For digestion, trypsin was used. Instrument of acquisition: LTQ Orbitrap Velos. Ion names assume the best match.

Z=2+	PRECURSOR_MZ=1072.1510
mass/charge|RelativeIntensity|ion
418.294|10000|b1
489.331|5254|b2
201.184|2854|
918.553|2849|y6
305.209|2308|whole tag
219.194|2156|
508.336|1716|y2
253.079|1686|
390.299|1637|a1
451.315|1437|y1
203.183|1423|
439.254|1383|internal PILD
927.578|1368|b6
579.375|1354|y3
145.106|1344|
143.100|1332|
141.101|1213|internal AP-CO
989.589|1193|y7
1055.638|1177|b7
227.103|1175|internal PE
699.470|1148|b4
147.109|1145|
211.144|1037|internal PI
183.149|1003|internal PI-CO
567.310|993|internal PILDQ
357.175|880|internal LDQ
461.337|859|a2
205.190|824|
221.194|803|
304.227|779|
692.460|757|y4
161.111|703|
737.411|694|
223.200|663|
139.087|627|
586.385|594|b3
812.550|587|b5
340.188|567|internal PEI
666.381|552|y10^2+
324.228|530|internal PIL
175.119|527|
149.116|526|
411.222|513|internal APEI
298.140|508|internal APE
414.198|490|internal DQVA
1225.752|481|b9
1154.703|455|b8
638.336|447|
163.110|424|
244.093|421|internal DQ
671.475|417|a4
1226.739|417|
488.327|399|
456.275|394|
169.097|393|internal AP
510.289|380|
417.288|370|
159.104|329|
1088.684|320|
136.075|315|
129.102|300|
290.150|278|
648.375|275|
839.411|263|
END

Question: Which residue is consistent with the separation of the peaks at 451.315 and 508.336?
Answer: The distance between the peaks is 57.021, which fits the residue mass of glycine (G), 57.021.

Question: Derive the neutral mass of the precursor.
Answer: From (m/z − 1.00728) × 2 we get 2142.287 Da.

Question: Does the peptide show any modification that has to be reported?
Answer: Yes. Modification list: an iTRAQ 8-plex tag on the N-terminus and an iTRAQ 8-plex tag on K15.

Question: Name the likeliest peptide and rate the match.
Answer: {"[iTRAQ8plex]-LAPILDQVAPEIAGK[iTRAQ8plex]": 0.99}

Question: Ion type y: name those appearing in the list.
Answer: y1, y2, y3, y4, y6, y7 and y10.

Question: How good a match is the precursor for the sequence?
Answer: Since the calculated m/z is 1072.1510, the error works out to 0.0 ppm.

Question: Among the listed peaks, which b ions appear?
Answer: b1, b2, b3, b4, b5, b6, b7, b8 and b9.

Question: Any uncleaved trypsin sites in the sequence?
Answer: None were missed.